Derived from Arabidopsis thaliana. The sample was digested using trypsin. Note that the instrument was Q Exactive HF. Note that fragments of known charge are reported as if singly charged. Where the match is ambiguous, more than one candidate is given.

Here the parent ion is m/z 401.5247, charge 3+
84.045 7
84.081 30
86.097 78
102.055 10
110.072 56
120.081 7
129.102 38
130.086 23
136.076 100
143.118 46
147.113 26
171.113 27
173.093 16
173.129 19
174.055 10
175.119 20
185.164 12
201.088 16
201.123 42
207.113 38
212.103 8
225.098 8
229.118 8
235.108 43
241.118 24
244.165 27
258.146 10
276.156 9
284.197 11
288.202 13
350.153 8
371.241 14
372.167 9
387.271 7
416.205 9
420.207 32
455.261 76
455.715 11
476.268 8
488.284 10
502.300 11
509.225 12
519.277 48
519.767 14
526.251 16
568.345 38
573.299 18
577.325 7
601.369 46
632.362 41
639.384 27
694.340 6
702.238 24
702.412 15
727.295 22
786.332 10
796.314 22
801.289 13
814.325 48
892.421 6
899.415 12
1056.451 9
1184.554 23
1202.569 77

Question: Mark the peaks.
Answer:
* 147.113 = y1 +K
* 276.156 = y2 +E
* 476.268 = y4 +SL
* 694.340 = y5 +W(diox)
* 416.205 = y6^2+ +H
* 225.098 = b2 +HS
* 372.167 = b3 +F
* 509.225 = b4 +H
* 727.295 = b5 +W(diox)
* 814.325 = b6 +S
* 1056.451 = b8 +LE
* 129.102 = y1-H2O
* 130.086 = y1-NH3
* 258.146 = y2-H2O
* 796.314 = b6-H2O
* 786.332 = a6
* 84.045 = immonium E-H2O
* 84.081 = immonium K-NH3
* 86.097 = immonium L/I
* 102.055 = immonium E
* 110.072 = immonium H
* 120.081 = immonium F

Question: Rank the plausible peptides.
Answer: HSFHW(diox)SLEK - 0.90

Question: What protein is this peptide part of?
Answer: Acetyl-CoA carboxylase 1 (ACC1, Q38970), residues 1241 to 1249 (other genes whose proteins hold it: 3).

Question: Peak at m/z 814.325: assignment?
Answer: Assignment for m/z 814.325: b6, i.e. the first 6 residues (HSFHWS), charge 1+.